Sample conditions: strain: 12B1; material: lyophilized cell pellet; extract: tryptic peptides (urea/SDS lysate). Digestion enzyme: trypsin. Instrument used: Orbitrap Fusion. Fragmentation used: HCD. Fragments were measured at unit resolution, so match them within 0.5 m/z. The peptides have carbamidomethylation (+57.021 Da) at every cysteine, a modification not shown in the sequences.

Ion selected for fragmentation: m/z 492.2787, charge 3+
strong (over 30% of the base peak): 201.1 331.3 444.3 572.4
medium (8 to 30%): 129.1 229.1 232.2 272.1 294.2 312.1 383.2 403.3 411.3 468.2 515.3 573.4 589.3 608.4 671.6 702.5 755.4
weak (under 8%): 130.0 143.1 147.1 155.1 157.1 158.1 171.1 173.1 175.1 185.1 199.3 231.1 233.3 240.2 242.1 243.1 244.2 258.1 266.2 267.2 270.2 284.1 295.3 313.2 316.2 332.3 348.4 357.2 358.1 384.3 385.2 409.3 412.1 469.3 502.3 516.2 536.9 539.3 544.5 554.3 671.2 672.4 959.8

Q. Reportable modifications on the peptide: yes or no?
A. No modifications to list.

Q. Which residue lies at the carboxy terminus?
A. K (lysine).

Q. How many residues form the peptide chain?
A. A total of 14 residues.

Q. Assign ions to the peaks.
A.
- 147.1: y1 +K
- 502.3: y5
- 589.3: y6 +S
- 702.5: y7 +L
- 959.8: y10 +SGL
- 572.4: b11^2
- 129.1: y1-H2O
- 272.1: b2-H2O
- 755.4: b7-H2O
- 403.3: y4 or b3

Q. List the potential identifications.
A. {"ECLLSGLLSVAGKK": "confident"}

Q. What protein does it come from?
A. Rab GDP dissociation inhibitor (AB1Y20_017789, A0AB34JPE9), residues 23 to 36.

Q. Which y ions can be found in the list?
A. y1, y5, y6, y7 and y10.

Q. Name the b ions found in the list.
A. b11.